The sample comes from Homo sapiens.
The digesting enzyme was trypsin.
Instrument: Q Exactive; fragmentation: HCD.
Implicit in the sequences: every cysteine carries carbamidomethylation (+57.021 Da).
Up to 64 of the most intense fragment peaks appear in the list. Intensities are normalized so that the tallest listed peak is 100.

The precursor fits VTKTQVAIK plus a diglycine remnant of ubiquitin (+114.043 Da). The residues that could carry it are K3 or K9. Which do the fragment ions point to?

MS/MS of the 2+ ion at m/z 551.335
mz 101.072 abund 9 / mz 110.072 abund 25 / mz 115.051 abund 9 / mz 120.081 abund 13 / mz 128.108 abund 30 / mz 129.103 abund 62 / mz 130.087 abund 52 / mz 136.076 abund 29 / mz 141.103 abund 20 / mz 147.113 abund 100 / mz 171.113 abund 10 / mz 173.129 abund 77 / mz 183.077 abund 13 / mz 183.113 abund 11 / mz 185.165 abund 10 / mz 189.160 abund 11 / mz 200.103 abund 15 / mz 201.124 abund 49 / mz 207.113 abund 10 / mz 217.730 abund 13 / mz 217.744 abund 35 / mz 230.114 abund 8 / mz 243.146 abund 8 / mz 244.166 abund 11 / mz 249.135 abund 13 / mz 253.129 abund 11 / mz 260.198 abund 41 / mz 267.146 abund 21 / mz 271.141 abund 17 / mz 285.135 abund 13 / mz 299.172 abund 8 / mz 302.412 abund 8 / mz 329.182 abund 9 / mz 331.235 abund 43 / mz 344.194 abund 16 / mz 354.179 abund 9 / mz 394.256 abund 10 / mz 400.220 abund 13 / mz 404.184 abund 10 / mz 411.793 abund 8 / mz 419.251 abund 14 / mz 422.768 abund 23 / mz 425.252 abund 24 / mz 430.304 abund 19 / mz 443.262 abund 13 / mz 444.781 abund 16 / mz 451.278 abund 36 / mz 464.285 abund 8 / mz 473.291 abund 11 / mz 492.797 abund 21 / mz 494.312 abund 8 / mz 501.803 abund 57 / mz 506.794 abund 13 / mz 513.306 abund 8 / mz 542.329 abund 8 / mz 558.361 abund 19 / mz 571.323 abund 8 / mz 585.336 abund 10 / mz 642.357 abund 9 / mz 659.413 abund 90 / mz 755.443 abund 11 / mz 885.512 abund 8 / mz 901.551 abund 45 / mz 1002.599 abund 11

Fits K3, not K9: y(1) at 147.113, y(3) at 331.235 and y(6) at 659.413. The answer is K3, corresponding to VTK[GG]TQVAIK.

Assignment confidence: confident
Assignments: 101.072 -> Imm-Q, 129.103 -> y(1)-H2O, 130.087 -> y(1)-NH3, 147.113 -> y(1), 171.113 -> int. VA, 173.129 -> a(2), 183.113 -> b(2)-H2O, 201.124 -> b(2), 230.114 -> int. TQ, 260.198 -> y(2), 299.172 -> int. QVA, 329.182 -> int. TQV, 331.235 -> y(3), 344.194 -> int. TK[GG], 400.220 -> int. TQVA, 425.252 -> b(3)-H2O, 430.304 -> y(4), 443.262 -> b(3), 451.278 -> y(7)++, 492.797 -> y(8)-H2O++, 501.803 -> y(8)++, 542.329 -> prec-H2O++, 558.361 -> y(5), 571.323 -> int. K[GG]TQV, 659.413 -> y(6), 901.551 -> y(7), 1002.599 -> y(8)